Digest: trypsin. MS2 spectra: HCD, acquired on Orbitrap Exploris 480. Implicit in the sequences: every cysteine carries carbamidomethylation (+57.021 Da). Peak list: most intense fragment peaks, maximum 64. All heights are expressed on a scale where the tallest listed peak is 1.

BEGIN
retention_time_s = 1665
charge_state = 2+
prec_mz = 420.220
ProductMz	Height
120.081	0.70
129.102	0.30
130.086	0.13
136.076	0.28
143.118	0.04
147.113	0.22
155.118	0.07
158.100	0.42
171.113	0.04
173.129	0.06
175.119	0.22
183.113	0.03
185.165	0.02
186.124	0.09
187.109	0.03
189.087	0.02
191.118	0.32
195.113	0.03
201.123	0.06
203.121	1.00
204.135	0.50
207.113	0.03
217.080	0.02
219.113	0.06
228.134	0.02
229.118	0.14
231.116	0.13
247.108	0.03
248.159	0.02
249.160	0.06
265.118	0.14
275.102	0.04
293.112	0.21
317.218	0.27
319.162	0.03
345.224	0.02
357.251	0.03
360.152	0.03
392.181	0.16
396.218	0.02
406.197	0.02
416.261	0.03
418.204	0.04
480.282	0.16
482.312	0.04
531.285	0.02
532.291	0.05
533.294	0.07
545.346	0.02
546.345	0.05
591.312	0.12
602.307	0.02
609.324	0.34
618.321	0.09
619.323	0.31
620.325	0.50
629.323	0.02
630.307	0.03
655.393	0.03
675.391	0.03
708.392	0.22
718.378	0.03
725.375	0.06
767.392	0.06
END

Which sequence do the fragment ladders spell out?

For precursor m/z 420.220 and charge 2+: neutral mass 838.425 Da.

From a start of water plus a proton (19.018), the y ions read from the C-terminal end:
y1 147.113: +128.095 = K
y2 204.135: +57.022 = G
y3 317.218: +113.083 = L/I
y4 480.282: +163.064 = Y
y5 609.324: +129.042 = E
y6 708.392: +99.068 = V
MH+ minus the last y ion: 131.04 = M

The match is the peptide MVEYIGK. Its calculated mass is 838.426 Da. Telling L from I takes more than these masses.

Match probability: 99%
Ion assignments: 203.121 is a2 | 204.135 is y2 | 609.324 is y5 | 129.102 is y1-H2O | 136.076 is imm. Y | 317.218 is y3 | 708.392 is y6 | 147.113 is y1 | 293.112 is EY internal | 392.181 is VEY internal | 480.282 is y4 | 229.118 is VE internal | 265.118 is EY-CO internal | 231.116 is b2 | 130.086 is y1-NH3 | 591.312 is y5-H2O | 186.124 is y2-H2O | 201.123 is VE-CO internal | 171.113 is IG internal | 275.102 is EY-H2O internal | 143.118 is IG-CO internal | 187.109 is y2-NH3 | 406.197 is EYI internal